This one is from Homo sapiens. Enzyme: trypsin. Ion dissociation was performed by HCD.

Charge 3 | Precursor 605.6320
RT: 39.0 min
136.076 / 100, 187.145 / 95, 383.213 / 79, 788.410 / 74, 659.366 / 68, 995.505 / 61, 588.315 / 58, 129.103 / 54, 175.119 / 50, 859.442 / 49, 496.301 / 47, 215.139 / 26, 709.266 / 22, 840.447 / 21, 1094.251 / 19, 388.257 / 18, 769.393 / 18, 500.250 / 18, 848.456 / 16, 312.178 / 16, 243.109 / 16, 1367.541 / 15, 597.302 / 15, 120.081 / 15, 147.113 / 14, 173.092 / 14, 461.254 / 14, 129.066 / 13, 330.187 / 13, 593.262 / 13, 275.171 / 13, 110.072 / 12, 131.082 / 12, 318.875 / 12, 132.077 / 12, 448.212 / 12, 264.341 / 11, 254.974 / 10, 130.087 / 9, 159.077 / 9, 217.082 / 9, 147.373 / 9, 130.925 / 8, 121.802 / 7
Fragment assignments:
175.119 y1
312.178 y2
383.213 y3
496.301 y4
659.366 y5
330.187 y5 2+
788.410 y6
859.442 y7
217.082 b2
173.092 b3 2+
593.262 b5
187.145 int TL-CO
215.139 int TL
110.072 H immonium
136.076 Y immonium
Peptide call: SEKM[Oxidation]TLSYAEYLAHR
Estimated confidence: near certain
Elemental formula: C79H123N21O26S
Calculated mass: 1813.8669 Da
Precursor mass error: +4.0 ppm
Bonds covered: 10 of 14
From protein: Nuclear protein AMMECR1 (AMMECR1, Q9Y4X0)
Protein's organism: Homo sapiens
Neutral mass: 1813.874 Da